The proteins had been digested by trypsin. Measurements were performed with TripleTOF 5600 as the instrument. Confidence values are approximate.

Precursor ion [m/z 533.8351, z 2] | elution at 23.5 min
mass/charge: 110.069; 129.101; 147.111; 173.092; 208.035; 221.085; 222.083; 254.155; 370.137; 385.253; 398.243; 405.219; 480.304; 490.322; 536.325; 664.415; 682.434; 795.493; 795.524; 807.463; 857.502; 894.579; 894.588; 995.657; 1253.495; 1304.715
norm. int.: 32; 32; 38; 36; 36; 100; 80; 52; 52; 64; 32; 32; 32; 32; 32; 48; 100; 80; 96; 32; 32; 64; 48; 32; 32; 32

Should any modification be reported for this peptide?
None.

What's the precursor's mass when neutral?
1065.656 Da, found by subtracting 1.00728 from the m/z and multiplying the difference by 2.

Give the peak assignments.
147.111 y(1)
682.434 y(6)
795.524 y(7)
894.579 y(8)
173.092 b(2)
807.463 b(8)
129.101 y(1)-H2O
664.415 y(6)-H2O
110.069 imm H

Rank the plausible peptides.
* ATVILAHTIK (0.99)